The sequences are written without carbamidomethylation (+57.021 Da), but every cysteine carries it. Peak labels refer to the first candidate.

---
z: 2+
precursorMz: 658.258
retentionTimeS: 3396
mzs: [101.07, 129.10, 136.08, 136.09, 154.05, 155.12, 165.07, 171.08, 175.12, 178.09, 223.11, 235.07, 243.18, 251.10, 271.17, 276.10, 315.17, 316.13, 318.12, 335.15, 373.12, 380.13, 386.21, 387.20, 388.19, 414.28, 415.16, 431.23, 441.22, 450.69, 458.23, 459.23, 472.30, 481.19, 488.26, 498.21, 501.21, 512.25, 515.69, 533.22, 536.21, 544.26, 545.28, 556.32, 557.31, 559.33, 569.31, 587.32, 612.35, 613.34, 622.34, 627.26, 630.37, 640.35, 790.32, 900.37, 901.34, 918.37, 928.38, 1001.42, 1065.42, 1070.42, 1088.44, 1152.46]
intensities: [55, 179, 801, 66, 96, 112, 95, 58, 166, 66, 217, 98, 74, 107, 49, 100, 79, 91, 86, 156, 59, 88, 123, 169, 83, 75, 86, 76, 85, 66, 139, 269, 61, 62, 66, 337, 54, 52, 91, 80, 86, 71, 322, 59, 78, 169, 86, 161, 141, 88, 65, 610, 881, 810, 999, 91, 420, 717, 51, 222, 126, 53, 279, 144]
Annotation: 101.07 (imm. Q); 136.08 (imm. Y); 175.12 (y1); 223.11 (a2); 235.07 (int. SM[Oxidation]); 251.10 (b2); 276.10 (int. M[Oxidation]Q); 318.12 (y2-NH3); 335.15 (y2); 380.13 (b3-H2O); 450.69 (y6-H2O++); 481.19 (y3-NH3); 498.21 (y3); 533.22 (y7++); 627.26 (y4); 790.32 (y5); 900.37 (y6-H2O); 901.34 (y6-NH3); 918.37 (y6); 1001.42 (y7-CH4SO); 1065.42 (y7); 1152.46 (y8)
Candidates, best first: {"YSM[Oxidation]QYEYCR": "near certain, 99%"}
Modifications: oxidation on M3
Formula: C56H78N14O19S2
Cleavages seen: 8 of 8
Protein: Glycerol-3-phosphate dehydrogenase, mitochondrial (GUT2, P32191)
Position in protein: 583-591
Species: Saccharomyces cerevisiae

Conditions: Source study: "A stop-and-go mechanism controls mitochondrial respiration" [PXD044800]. Derived from Saccharomyces cerevisiae. Conditions of this sample: material: mitochondria. The protease here was trypsin. Instrument for these spectra: Orbitrap Exploris 480.